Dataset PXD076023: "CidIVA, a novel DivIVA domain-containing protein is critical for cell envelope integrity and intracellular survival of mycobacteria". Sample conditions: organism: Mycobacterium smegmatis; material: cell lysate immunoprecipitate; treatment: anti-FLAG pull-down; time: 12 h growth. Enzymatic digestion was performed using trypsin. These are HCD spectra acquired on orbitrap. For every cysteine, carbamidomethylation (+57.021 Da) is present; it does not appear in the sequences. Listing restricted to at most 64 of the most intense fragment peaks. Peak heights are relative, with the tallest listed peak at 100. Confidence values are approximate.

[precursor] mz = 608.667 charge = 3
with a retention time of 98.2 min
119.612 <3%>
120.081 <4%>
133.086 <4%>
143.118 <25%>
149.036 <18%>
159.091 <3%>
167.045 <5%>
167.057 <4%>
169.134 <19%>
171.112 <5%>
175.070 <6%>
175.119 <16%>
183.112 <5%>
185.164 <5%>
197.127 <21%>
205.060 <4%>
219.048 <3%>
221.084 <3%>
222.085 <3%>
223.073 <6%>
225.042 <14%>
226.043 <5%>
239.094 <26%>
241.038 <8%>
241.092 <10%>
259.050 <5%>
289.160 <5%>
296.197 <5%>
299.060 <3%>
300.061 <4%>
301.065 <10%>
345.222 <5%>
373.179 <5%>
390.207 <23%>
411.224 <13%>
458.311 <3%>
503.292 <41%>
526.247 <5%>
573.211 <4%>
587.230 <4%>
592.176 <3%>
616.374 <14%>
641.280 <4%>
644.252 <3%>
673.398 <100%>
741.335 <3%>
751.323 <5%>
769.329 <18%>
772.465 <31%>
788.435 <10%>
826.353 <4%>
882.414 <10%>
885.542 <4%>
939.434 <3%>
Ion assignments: 673.40 y6; 503.29 y4; 772.47 y7; 143.12 a2; 390.21 y3; 197.13 PV internal; 169.13 PV-CO internal; 175.12 y1; 616.37 y5; 411.22 PVVD internal; 526.25 PVVDD internal; 171.11 b2; 296.20 PVV internal; 373.18 y3-NH3; 289.16 y2; 885.54 y8; 939.43 b10
Top hit: GLPVVDDDGALVGIITNR
Assignment confidence: secure
Other candidates: n/a
Modifications: none | Calculated mass: 1822.9789 Da | Share of listed intensity explained: 59% | Bonds covered: 9 of 17 | Precursor neutral mass: 1822.979 Da | Cleavage: one end was not made by the enzyme | Residues the ladder does not order: G1-L2, P3-A10